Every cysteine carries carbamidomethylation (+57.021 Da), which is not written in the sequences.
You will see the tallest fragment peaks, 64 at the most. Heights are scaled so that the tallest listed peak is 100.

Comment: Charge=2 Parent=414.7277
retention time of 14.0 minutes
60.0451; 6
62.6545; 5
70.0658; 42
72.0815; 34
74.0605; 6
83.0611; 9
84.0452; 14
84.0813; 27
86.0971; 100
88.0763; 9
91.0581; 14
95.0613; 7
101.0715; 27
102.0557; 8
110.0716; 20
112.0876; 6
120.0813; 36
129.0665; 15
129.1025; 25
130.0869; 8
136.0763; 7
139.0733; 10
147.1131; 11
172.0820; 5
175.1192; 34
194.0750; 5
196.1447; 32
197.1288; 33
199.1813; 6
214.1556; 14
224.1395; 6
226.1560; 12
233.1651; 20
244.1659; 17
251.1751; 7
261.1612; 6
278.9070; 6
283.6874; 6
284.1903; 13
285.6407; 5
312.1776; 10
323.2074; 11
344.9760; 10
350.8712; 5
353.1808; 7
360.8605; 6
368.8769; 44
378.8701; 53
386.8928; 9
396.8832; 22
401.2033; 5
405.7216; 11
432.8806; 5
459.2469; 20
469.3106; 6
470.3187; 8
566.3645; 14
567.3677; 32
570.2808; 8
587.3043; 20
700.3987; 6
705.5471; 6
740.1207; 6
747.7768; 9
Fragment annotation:
* 175.1192 = y1
* 312.1776 = y2
* 459.2469 = y3
* 587.3043 = y4
* 700.3987 = y5
* 129.0665 = b2
* 570.2808 = y4-NH3
* 285.6407 = y4-NH3(2+)
* 224.1395 = b3-H2O
* 353.1808 = b4-NH3
* 101.0715 = a2
* 214.1556 = a3
* 405.7216 = parent-H2O(2+)
* 84.0452 = immonium Q-NH3
* 86.0971 = immonium L/I
* 110.0716 = immonium H
* 112.0876 = immonium R-NH3
* 120.0813 = immonium F
Peptide call: GALQFHR 98%
Chemical formula: C37H57N13O9
Calculated monoisotopic mass: 827.4402 Da
Error: +0.8 ppm
Bond coverage: 5 of 6
Precursor neutral mass: 827.441 Da
Cleavage: one end was not made by the enzyme

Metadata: The digest was prepared with trypsin. Instrument used: Q Exactive HF. Fragmentation used: HCD.